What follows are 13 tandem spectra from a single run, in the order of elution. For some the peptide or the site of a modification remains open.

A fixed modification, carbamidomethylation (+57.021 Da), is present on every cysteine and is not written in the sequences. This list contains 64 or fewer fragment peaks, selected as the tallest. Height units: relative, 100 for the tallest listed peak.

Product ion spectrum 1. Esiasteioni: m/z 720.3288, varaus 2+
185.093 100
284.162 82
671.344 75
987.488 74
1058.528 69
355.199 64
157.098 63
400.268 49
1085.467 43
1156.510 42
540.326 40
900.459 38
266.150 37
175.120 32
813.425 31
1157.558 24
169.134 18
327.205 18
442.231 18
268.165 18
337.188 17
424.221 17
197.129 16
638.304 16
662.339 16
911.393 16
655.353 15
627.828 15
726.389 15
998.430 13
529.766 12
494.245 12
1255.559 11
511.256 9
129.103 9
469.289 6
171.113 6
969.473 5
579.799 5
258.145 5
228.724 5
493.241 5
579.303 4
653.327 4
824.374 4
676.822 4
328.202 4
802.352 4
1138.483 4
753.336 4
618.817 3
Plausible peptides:
- SPVASSSADAS(+79.97)PKR | confident
Modified residues: phosphorylation on S11 | Elemental formula: C55H95N18O25P | Share of listed intensity explained: 93% | Backbone bonds with an ion: 11 of 13 | Protein match: HMG (hmg-11, G5EEL9) | Organism: Caenorhabditis elegans
Ions assigned:
185.093 100 "b2+"
284.162 82 "b3+"
671.344 75 "precursor-H3PO4++"
987.488 74 "y10-H3PO4+"
1058.528 69 "y11-H3PO4+"
355.199 64 "b4+"
157.098 63 "a2+"
400.268 49 "y3+"
1085.467 43 "y10+"
1156.510 42 "y11+"
540.326 40 "y5-H3PO4+"
900.459 38 "y9-H3PO4+"
266.150 37 "b3-H2O+"
175.120 32 "y1+"
813.425 31 "y8-H3PO4+"
1157.558 24 "none"
169.134 18 "internal-PV-CO"
327.205 18 "a4+"
442.231 18 "b5+"
268.165 18 "internal-PVA"
337.188 17 "b4-H2O+"
424.221 17 "b5-H2O+"
197.129 16 "internal-PV"
638.304 16 "y5+"
662.339 16 "none"
911.393 16 "y8+"
655.353 15 "y6-H3PO4+"
627.828 15 "y13-H3PO4++"
726.389 15 "y7-H3PO4+"
998.430 13 "y9+"
529.766 12 "y11-H3PO4++"
494.245 12 "y10-H3PO4++"
1255.559 11 "y12+"
511.256 9 "b6-H2O+"
129.103 9 "none"
469.289 6 "y4-H3PO4+"
171.113 6 "internal-VA"
969.473 5 "none"
579.799 5 "none"
258.145 5 "internal-VAS"
228.724 5 "none"
493.241 5 "none"
579.303 4 "y12-H3PO4++"
653.327 4 "none"
824.374 4 "y7+"
676.822 4 "y13++"
328.202 4 "none"
802.352 4 "b9+"
1138.483 4 "y11-H2O+"
753.336 4 "y6+"
618.817 3 "none"

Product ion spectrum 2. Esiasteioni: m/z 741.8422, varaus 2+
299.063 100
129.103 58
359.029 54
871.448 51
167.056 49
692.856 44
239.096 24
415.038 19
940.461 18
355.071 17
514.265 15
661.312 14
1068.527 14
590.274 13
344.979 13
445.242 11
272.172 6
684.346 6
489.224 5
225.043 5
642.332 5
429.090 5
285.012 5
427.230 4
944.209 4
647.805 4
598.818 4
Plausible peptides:
- TSKQS(+79.97)PLATGCPR | confident
Modified residues: phosphorylation on S5 | Elemental formula: C57H100N19O23PS | Share of listed intensity explained: 34% | Backbone bonds with an ion: 7 of 12 | Protein match: Globin-like protein 6 (glb-6, Q18086) | Organism: Caenorhabditis elegans
Ions assigned:
299.063 100 "none"
129.103 58 "none"
359.029 54 "none"
871.448 51 "y8+"
167.056 49 "none"
692.856 44 "precursor-H3PO4++"
239.096 24 "none"
415.038 19 "none"
940.461 18 "none"
355.071 17 "none"
514.265 15 "b5-H3PO4+"
661.312 14 "y6+"
1068.527 14 "y10-H3PO4+"
590.274 13 "y5+"
344.979 13 "none"
445.242 11 "b4+"
272.172 6 "y2+"
684.346 6 "none"
489.224 5 "y4+"
225.043 5 "none"
642.332 5 "y12-H3PO4++"
429.090 5 "none"
285.012 5 "none"
427.230 4 "b4-H2O+"
944.209 4 "none"
647.805 4 "y11++"
598.818 4 "y11-H3PO4++"

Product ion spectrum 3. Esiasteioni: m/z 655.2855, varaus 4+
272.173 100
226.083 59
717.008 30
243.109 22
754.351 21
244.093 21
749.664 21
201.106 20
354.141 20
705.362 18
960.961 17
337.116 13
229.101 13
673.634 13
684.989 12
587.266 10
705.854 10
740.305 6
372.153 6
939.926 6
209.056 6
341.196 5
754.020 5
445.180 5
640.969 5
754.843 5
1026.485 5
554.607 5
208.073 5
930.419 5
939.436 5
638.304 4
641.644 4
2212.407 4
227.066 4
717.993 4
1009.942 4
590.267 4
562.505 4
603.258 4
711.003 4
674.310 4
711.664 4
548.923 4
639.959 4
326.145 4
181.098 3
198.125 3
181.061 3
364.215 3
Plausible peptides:
- ENQPMTDSAHPEKEEQEAKS(+79.97)PR | probable
Modified residues: phosphorylation on S20 | Elemental formula: C103H165N32O44PS | Share of listed intensity explained: 69% | Backbone bonds with an ion: 8 of 21 | Protein match: BAI1-associated protein 3 (CELE_F54G2.1, Q400L7) | Organism: Caenorhabditis elegans
Ions assigned:
272.173 100 "y2+"
226.083 59 "b2-H2O+"
717.008 30 "none"
243.109 22 "internal-NQ"
754.351 21 "y12++"
244.093 21 "b2+"
749.664 21 "y19+++"
201.106 20 "internal-PM-CO"
354.141 20 "b3-H2O+"
705.362 18 "y12-H3PO4++"
960.961 17 "y17-H3PO4++"
337.116 13 "none"
229.101 13 "internal-PM"
673.634 13 "y17+++"
684.989 12 "none"
587.266 10 "none"
705.854 10 "none"
740.305 6 "none"
372.153 6 "b3+"
939.926 6 "none"
209.056 6 "none"
341.196 5 "y3-H3PO4+"
754.020 5 "none"
445.180 5 "internal-PMTD"
640.969 5 "none"
754.843 5 "none"
1026.485 5 "y18-H3PO4++"
554.607 5 "none"
208.073 5 "none"
930.419 5 "none"
939.436 5 "none"
638.304 4 "y5+"
641.644 4 "none"
2212.407 4 "none"
227.066 4 "b2-NH3+"
717.993 4 "none"
1009.942 4 "y17++"
590.267 4 "none"
562.505 4 "y19++++"
603.258 4 "none"
711.003 4 "none"
674.310 4 "none"
711.664 4 "none"
548.923 4 "y13+++"
639.959 4 "y16+++"
326.145 4 "none"
181.098 3 "none"
198.125 3 "none"
181.061 3 "none"
364.215 3 "none"

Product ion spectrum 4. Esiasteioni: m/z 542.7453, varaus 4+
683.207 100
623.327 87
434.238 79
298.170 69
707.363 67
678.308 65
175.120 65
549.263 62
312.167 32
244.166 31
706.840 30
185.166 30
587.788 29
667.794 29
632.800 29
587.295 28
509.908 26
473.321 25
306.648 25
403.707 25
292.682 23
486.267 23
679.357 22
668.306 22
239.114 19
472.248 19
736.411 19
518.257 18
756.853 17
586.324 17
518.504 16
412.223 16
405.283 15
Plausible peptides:
- RLESHLSQES(+79.97)DKEDTSAR | probable
- RLESHLS(+79.97)QESDKEDTSAR | unlikely
Localization is not certain.
Modified residues: phosphorylation on S10 | Elemental formula: C83H139N28O38P | Share of listed intensity explained: 48% | Backbone bonds with an ion: 9 of 17 | Protein match: ABC-type glutathione-S-conjugate transporter (mrp-2, Q94137) | Organism: Caenorhabditis elegans
Ions assigned under the best match:
683.207 100 "none"
623.327 87 "b5+"
434.238 79 "y4+"
298.170 69 "none"
707.363 67 "none"
678.308 65 "y6+"
175.120 65 "y1+"
549.263 62 "y5+"
312.167 32 "b5++"
244.166 31 "none"
706.840 30 "none"
185.166 30 "none"
587.788 29 "none"
667.794 29 "y12-H3PO4++"
632.800 29 "b11-H3PO4++"
587.295 28 "none"
509.908 26 "none"
473.321 25 "none"
306.648 25 "none"
403.707 25 "y7++"
292.682 23 "none"
486.267 23 "b4+"
679.357 22 "none"
668.306 22 "none"
239.114 19 "none"
472.248 19 "none"
736.411 19 "b6+"
518.257 18 "precursor-H3PO4++++"
756.853 17 "none"
586.324 17 "none"
518.504 16 "precursor-H3PO4++++ M+1"
412.223 16 "b7++"
405.283 15 "none"

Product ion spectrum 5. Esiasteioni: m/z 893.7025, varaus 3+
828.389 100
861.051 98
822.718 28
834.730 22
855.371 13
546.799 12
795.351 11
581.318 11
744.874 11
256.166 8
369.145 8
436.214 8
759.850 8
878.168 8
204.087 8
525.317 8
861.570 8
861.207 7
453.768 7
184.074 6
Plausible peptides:
- AVTPRPQRADS(+79.97)EES(+79.97)AETEESSSR | possible
- AVTPRPQRADS(+79.97)EESAET(+79.97)EESSSR | unlikely
- AVTPRPQRADSEES(+79.97)AET(+79.97)EESSSR | unlikely
Localization is not certain.
Ions assigned under the best match:
828.389 100 "none"
861.051 98 "precursor-H3PO4+++"
822.718 28 "none"
834.730 22 "none"
855.371 13 "none"
546.799 12 "b10++"
795.351 11 "y7+"
581.318 11 "b11-H3PO4++"
744.874 11 "none"
256.166 8 "none"
369.145 8 "none"
436.214 8 "y4+"
759.850 8 "none"
878.168 8 "none"
204.087 8 "none"
525.317 8 "b5+"
861.570 8 "none"
861.207 7 "none"
453.768 7 "b8++"
184.074 6 "none"

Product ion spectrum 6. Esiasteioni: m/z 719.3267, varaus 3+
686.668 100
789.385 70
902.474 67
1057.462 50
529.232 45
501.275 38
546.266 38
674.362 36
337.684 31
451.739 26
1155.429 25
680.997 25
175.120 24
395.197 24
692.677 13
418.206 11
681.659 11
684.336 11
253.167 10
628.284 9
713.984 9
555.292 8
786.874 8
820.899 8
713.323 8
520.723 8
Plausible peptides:
- LRSES(+79.97)ESGNDVLDKQNER | possible
- LRSESES(+79.97)GNDVLDKQNER | unlikely
- LRS(+79.97)ESESGNDVLDKQNER | unlikely
Localization is not certain.
Protein match: RUN domain-containing protein (rund-1, Q22585) | Organism: Caenorhabditis elegans
Ions assigned under the best match:
686.668 100 "precursor-H3PO4+++"
789.385 70 "y6+"
902.474 67 "y7+"
1057.462 50 "b10-H3PO4+"
529.232 45 "none"
501.275 38 "y8++"
546.266 38 "y4+"
674.362 36 "y5+"
337.684 31 "y5++"
451.739 26 "y7++"
1155.429 25 "b10+"
680.997 25 "none"
175.120 24 "y1+"
395.197 24 "y6++"
692.677 13 "none"
418.206 11 "y3+"
681.659 11 "none"
684.336 11 "b6-H3PO4+"
253.167 10 "b2-NH3+"
628.284 9 "none"
713.984 9 "none"
555.292 8 "b5-H3PO4+"
786.874 8 "y14-H3PO4++"
820.899 8 "b15-H3PO4++"
713.323 8 "precursor-H2O+++"
520.723 8 "none"

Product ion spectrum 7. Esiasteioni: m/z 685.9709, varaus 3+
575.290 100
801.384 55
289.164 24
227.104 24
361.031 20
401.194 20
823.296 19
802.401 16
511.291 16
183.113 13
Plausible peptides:
- KDS(+79.97)GAQSSVVTDPEPPM(+15.99)SK | unlikely
- KDSGAQSS(+79.97)VVTDPEPPM(+15.99)SK | unlikely
- KDSGAQS(+79.97)SVVTDPEPPM(+15.99)SK | unlikely
Localization is not certain.
Ions assigned under the best match:
575.290 100 "y5+"
801.384 55 "y7+"
289.164 24 "none"
227.104 24 "b2-NH3+"
361.031 20 "none"
401.194 20 "y7++"
823.296 19 "b8-H2O+"
802.401 16 "none"
511.291 16 "y5-CH4SO+"
183.113 13 "none"

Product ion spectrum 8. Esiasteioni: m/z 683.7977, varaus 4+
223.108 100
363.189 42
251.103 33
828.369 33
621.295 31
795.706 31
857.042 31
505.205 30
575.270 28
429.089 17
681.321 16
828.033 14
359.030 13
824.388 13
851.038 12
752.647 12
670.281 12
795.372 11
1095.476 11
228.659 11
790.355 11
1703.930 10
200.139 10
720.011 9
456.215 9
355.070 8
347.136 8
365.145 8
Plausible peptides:
- YSNLDDRTELGEPTDQRS(+79.97)PDSEK | likely
- YSNLDDRTELGEPT(+79.97)DQRSPDSEK | unlikely
Localization is not certain.
Protein match: Putative transporter svop-1 (svop-1, P30638) | Organism: Caenorhabditis elegans
Ions assigned under the best match:
223.108 100 "a2+"
363.189 42 "y3+"
251.103 33 "b2+"
828.369 33 "y21+++ M+1"
621.295 31 "y11-H3PO4++"
795.706 31 "none"
857.042 31 "y22+++"
505.205 30 "y8-NH3++"
575.270 28 "y5+"
429.089 17 "none"
681.321 16 "none"
828.033 14 "y21+++"
359.030 13 "none"
824.388 13 "none"
851.038 12 "none"
752.647 12 "none"
670.281 12 "y11++"
795.372 11 "none"
1095.476 11 "none"
228.659 11 "none"
790.355 11 "none"
1703.930 10 "none"
200.139 10 "none"
720.011 9 "none"
456.215 9 "none"
355.070 8 "none"
347.136 8 "b3-H2O+"
365.145 8 "b3+"

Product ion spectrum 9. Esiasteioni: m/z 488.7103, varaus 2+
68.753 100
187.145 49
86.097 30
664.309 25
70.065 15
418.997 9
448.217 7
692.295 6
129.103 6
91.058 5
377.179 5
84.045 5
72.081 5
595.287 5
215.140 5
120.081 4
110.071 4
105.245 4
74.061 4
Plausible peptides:
- TLS(+79.97)FASDR | confident
Modified residues: phosphorylation on S3 | Elemental formula: C38H62N11O17P | Share of listed intensity explained: 46% | Backbone bonds with an ion: 4 of 7 | Protein match: Potassium channel domain-containing protein (twk-13, B0M0M8) | Organism: Caenorhabditis elegans
Ions assigned:
68.753 100 "none"
187.145 49 "a2+"
86.097 30 "immonium L/I"
664.309 25 "y6-H3PO4+"
70.065 15 "none"
418.997 9 "none"
448.217 7 "y4+"
692.295 6 "none"
129.103 6 "none"
91.058 5 "none"
377.179 5 "y3+"
84.045 5 "none"
72.081 5 "none"
595.287 5 "y5+"
215.140 5 "b2+"
120.081 4 "immonium F"
110.071 4 "none"
105.245 4 "none"
74.061 4 "a1+"

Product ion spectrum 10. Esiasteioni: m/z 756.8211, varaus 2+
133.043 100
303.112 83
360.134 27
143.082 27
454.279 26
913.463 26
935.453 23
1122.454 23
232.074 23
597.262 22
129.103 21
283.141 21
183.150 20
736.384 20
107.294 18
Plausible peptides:
- AACAQCDALRS(+79.97)PI | probable
Modified residues: phosphorylation on S11 | Elemental formula: C57H98N19O23PS2 | Share of listed intensity explained: 78% | Backbone bonds with an ion: 3 of 12 | Protein match: Beclin homolog (bec-1, Q22592) | Organism: Caenorhabditis elegans
Ions assigned:
133.043 100 "immonium C(cam)"
303.112 83 "b3+"
360.134 27 "internal-CAQ"
143.082 27 "b2+"
454.279 26 "y4-H3PO4+"
913.463 26 "y8-H3PO4+"
935.453 23 "none"
1122.454 23 "y9-NH3+"
232.074 23 "internal-AC"
597.262 22 "y10-NH3++"
129.103 21 "none"
283.141 21 "none"
183.150 20 "none"
736.384 20 "y6+"
107.294 18 "none"

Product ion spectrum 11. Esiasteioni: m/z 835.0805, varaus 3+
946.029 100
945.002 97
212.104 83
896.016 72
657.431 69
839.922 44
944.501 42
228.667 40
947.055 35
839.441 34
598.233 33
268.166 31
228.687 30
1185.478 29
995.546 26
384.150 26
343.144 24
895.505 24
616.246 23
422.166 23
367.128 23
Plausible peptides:
- DGPNMTPLPVATAGGGDKS(+79.97)PSVVKK | possible
- DGPNMTPLPVAT(+79.97)AGGGDKSPSVVKK | unlikely
Localization is not certain.
Ions assigned under the best match:
946.029 100 "y20-H3PO4++"
945.002 97 "none"
212.104 83 "internal-PN"
896.016 72 "none"
657.431 69 "y6+"
839.922 44 "none"
944.501 42 "y19++"
228.667 40 "y4-NH3++"
947.055 35 "none"
839.441 34 "y17++"
598.233 33 "b6-H2O+"
268.166 31 "internal-PVA"
228.687 30 "none"
1185.478 29 "none"
995.546 26 "none"
384.150 26 "b4+"
343.144 24 "internal-PNM"
895.505 24 "y19-H3PO4++"
616.246 23 "b6+"
422.166 23 "none"
367.128 23 "b4-NH3+"

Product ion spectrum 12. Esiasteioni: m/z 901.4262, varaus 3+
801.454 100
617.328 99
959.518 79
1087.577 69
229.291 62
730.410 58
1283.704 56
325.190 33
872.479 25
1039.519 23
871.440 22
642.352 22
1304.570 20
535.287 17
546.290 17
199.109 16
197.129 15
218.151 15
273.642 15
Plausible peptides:
- ALIDQENGGGAS(+79.97)PEPVQSAAIAEAQAK | probable
Modified residues: phosphorylation on S12 | Elemental formula: C110H181N32O45P | Share of listed intensity explained: 79% | Backbone bonds with an ion: 9 of 26 | Protein match: WW domain-containing protein (tcer-1, Q95PX7) | Organism: Caenorhabditis elegans
Ions assigned:
801.454 100 "y8+"
617.328 99 "y6+"
959.518 79 "y10+"
1087.577 69 "y11+"
229.291 62 "none"
730.410 58 "y7+"
1283.704 56 "y13+"
325.190 33 "internal-PVQ"
872.479 25 "y9+"
1039.519 23 "none"
871.440 22 "none"
642.352 22 "y13++"
1304.570 20 "none"
535.287 17 "y11-H2O++"
546.290 17 "y5+"
199.109 16 "none"
197.129 15 "internal-PV"
218.151 15 "y2+"
273.642 15 "none"

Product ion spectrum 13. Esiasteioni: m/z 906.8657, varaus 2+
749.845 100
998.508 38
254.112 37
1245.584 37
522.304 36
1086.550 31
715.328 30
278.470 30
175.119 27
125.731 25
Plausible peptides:
- SES(+79.97)PSCSSNQFSFLR | likely
Ions assigned:
749.845 100 "y13-H3PO4++"
998.508 38 "y8+"
254.112 37 "none"
1245.584 37 "none"
522.304 36 "y4+"
1086.550 31 "none"
715.328 30 "y12++"
278.470 30 "none"
175.119 27 "y1+"
125.731 25 "none"

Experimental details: Derived from Caenorhabditis elegans. The study asks how C. elegans encodes a learned salt concentration, and seeks neuronal targets of the kinase PKC-1. Neuron-specific proteins were biotinylated by pan-neuronal TurboID and enriched with streptavidin. Total and phosphopeptide profiles were then compared between pkc-1 loss-of-function mutants and worms expressing gain-of-function pkc-1 pan-neuronally, in triplicate. Young adult worms sonicated in PTS buffer; biotinylated proteins enriched on streptavidin agarose; reduced, alkylated, trypsin digested, detergent removed, C18 desalted. Protein digestion was performed with trypsin. Instrument: Q Exactive HF, HCD.